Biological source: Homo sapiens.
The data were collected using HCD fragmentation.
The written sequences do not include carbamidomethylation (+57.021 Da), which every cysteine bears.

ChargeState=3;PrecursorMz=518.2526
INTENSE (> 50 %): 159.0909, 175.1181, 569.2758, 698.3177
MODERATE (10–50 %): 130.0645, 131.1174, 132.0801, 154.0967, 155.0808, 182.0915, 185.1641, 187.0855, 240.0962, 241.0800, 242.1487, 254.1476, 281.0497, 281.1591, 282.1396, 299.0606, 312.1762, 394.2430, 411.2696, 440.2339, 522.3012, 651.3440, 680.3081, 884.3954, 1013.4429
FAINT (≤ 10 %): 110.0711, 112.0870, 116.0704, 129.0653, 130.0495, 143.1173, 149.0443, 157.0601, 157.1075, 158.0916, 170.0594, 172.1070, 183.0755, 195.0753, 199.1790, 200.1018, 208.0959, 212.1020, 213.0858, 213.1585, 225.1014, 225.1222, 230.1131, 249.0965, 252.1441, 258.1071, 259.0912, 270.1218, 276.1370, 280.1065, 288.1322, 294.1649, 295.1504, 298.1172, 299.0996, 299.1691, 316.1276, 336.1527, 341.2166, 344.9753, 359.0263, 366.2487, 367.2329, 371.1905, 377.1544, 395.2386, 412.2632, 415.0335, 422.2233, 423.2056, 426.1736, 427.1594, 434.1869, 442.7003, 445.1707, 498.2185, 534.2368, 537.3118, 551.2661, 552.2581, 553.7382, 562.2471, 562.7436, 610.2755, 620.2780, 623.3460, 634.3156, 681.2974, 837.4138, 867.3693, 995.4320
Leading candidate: QAVLQEWEEQHR (prob. 99%)
Precursor mass error: -4.5 ppm
Explained intensity: 73%
Cleavages seen: 9 of 11
Species: Homo sapiens
Neutral mass: 1551.736 Da
Order not shown by the fragments: Q1-A2, L4-Q5
Assignments: 175.12 -> y1, 312.18 -> y2, 440.23 -> y3, 569.28 -> y4, 698.32 -> y5, 884.40 -> y6, 442.70 -> y6++, 1013.44 -> y7, 200.10 -> b2, 299.17 -> b3, 157.11 -> y1-H2O, 158.09 -> y1-NH3, 294.16 -> y2-H2O, 295.15 -> y2-NH3, 422.22 -> y3-H2O, 423.21 -> y3-NH3, 551.27 -> y4-H2O, 276.14 -> y4-H2O++, 680.31 -> y5-H2O, 681.30 -> y5-NH3, 867.37 -> y6-NH3, 434.19 -> y6-NH3++, 995.43 -> y7-H2O, 498.22 -> y7-H2O++, 562.25 -> y8-H2O++, 562.74 -> y8-NH3++, 182.09 -> b2-H2O, 183.08 -> b2-NH3, 281.16 -> b3-H2O, 282.14 -> b3-NH3, 394.24 -> b4-H2O, 522.30 -> b5-H2O, 651.34 -> b6-H2O, 837.41 -> b7-H2O, 172.11 -> a2, 185.16 -> int VL-CO, 213.16 -> int VL, 230.11 -> int QE-CO, 240.10 -> int QE-H2O, 241.08 -> int EE-H2O, 242.15 -> int LQ, 258.11 -> int QE, 259.09 -> int EE, 288.13 -> int EW-CO, 298.12 -> int EW-H2O, 316.13 -> int EW, 341.22 -> int VLQ, 371.19 -> int LQE, 427.16 -> int EWE-H2O, 445.17 -> int EWE, 110.07 -> immonium H, 112.09 -> immonium R-NH3, 159.09 -> immonium W